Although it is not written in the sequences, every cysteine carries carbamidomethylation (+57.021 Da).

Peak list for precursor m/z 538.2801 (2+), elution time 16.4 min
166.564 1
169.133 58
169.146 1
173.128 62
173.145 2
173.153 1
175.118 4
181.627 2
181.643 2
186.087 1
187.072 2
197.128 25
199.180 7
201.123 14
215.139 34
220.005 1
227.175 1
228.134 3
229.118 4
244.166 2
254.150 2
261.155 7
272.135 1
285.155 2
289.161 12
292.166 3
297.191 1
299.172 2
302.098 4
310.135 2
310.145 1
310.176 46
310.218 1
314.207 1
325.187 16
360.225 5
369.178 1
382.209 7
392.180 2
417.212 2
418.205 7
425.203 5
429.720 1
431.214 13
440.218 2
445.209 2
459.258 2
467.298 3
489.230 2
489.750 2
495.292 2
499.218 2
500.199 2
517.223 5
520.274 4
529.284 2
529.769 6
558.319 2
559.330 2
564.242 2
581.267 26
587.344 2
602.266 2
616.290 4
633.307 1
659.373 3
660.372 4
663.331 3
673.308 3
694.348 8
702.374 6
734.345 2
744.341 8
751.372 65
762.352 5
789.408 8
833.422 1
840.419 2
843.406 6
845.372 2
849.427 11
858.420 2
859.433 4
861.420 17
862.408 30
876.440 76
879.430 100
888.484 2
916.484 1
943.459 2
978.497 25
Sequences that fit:
* PVQGIYENR - 99%
Mass error: -0.1 ppm | Share of listed intensity explained: 52% | Bonds covered: 8 of 8 | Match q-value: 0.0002 | Protein: Alpha-mannosidase (AMS1, P22855) | Precursor neutral mass: 1074.546 Da | Residues whose order the peaks leave open: none
Peak identities:
m/z 169.133: a2
m/z 175.118: y1
m/z 186.087: int QG
m/z 197.128: b2
m/z 228.134: int VQ
m/z 272.135: y2-NH3
m/z 285.155: int VQG
m/z 289.161: y2
m/z 297.191: a3
m/z 299.172: int QGI
m/z 325.187: b3
m/z 382.209: b4
m/z 418.205: y3
m/z 431.214: y7-H2O 2+
m/z 440.218: y7 2+
m/z 467.298: a5
m/z 489.750: y8 2+
m/z 495.292: b5
m/z 529.769: parent-NH3 2+
m/z 564.242: y4-NH3
m/z 581.267: y4
m/z 694.348: y5
m/z 734.345: y6-NH3
m/z 751.372: y6
m/z 861.420: y7-H2O
m/z 862.408: y7-NH3
m/z 879.430: y7
m/z 978.497: y8

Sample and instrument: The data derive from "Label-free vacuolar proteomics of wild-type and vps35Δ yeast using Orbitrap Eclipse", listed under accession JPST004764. The material is from Saccharomyces cerevisiae. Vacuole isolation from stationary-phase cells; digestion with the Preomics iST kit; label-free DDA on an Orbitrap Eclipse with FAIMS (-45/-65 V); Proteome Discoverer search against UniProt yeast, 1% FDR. Sample conditions: strain: BY4741; material: isolated vacuoles; genotype: wild type; time: stationary phase. Proteolysis was carried out with trypsin. Acquisition: HCD on Orbitrap Eclipse.